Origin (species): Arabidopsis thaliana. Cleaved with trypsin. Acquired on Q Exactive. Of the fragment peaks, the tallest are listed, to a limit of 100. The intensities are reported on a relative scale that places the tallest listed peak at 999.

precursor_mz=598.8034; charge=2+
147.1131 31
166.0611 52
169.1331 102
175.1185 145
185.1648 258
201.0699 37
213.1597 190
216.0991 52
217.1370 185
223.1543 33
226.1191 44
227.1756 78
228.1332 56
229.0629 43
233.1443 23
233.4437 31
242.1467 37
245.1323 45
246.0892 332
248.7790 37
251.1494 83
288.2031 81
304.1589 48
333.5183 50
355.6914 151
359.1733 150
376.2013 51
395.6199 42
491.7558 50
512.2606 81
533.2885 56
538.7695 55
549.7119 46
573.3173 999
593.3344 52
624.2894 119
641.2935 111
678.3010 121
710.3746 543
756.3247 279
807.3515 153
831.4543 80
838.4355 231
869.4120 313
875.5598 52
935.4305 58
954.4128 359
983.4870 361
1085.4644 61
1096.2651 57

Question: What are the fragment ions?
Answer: y1 (175.1185), int. IM-CO (217.1370), int. NL (228.1332), b2-NH3 (229.0629), int. IM (245.1323), b2 (246.0892), y6 2+ (355.6914), b3 (359.1733), y9 2+ (533.2885), y5 (573.3173), b5 (624.2894), y6 (710.3746), y7 (838.4355)

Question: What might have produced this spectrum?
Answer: MNLQHPIMGR [99%]

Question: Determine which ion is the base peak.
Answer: m/z 573.3173 is due to y5, that is, the last 5 residues (PIMGR), charge 1+.

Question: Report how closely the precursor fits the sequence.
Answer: That is an error of -2.6 ppm, since the calculated m/z is 598.8050.

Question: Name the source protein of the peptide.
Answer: E3 ubiquitin ligase PARAQUAT TOLERANCE 3 (PQT3, F4JP52), residues 581 to 590; the same sequence is also encoded elsewhere (other genes: 3).

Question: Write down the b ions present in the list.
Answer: b2, b3 and b5.